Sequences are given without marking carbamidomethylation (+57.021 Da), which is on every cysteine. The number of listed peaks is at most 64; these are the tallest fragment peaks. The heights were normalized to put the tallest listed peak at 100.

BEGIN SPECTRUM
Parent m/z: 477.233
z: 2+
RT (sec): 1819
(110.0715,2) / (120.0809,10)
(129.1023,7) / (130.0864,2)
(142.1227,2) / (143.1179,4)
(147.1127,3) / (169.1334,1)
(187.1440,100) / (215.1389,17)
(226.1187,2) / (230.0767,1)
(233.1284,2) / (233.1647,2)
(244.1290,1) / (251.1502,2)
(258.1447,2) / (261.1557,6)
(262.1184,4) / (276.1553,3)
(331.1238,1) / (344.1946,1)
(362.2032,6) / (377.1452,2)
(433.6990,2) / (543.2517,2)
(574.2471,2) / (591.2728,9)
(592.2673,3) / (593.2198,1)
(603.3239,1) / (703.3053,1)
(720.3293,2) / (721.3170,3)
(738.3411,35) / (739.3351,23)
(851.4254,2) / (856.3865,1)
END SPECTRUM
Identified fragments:
  147.1127 y1+ +K
  276.1553 y2+ +E
  592.2673 y5+ +NSD
  739.3351 y6+ +F
  215.1389 b2+ +TL
  362.2032 b3+ +F
  129.1023 y1-H2O+
  130.0864 y1-NH3+
  258.1447 y2-H2O+
  574.2471 y5-H2O+
  721.3170 y6-H2O+
  344.1946 b3-H2O+
  187.1440 a2+
  262.1184 FN internal
  120.0809 F immonium
Candidates:
1. TLFNSDEK - 0.95
Formula: C41H64N10O16; Calculated mass: 952.4502 Da; Explained intensity: 68%; Cleavages seen: 4 of 7; From protein: Uncharacterized conserved protein, contains RWD domain (A0A0F7STA8); Neutral mass: 952.451 Da; Order not shown by the fragments: T1-L2, N4-D6

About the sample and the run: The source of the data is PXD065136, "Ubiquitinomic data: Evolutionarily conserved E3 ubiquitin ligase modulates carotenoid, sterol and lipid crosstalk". Source species: Phaffia rhodozyma. The protease used was trypsin. Mass spectrometer Q Exactive HF-X, fragmentation HCD.